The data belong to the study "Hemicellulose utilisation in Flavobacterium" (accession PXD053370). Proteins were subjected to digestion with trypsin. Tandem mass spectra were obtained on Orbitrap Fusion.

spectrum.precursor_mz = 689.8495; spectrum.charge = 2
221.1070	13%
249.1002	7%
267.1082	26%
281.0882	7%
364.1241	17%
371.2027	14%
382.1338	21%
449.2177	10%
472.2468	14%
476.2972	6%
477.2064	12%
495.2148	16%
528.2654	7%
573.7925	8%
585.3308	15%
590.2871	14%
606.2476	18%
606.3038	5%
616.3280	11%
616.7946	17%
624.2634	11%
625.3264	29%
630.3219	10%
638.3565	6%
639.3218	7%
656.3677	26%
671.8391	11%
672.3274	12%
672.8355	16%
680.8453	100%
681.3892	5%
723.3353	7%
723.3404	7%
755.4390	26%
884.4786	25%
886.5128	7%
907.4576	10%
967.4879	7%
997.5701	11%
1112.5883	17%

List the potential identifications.
EHDIEVALTHSK (0.99)

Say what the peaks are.
249.1002 is b2-H2O, 267.1082 is b2, 364.1241 is b3-H2O, 371.2027 is y3, 382.1338 is b3, 472.2468 is y4, 477.2064 is b4-H2O, 495.2148 is b4, 585.3308 is y5, 606.2476 is b5-H2O, 616.3280 is y11-H2O^2, 616.7946 is b11^2, 624.2634 is b5, 625.3264 is y11^2, 638.3565 is y6-H2O, 656.3677 is y6, 680.8453 is prec-H2O^2, 723.3353 is b6, 755.4390 is y7, 884.4786 is y8, 907.4576 is b8, 997.5701 is y9, 1112.5883 is y10

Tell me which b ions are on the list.
b2, b3, b4, b5, b6, b8 and b11.

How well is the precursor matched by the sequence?
Theoretical m/z = 689.8517, thus error = -3.2 ppm.

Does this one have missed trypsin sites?
Count: 0.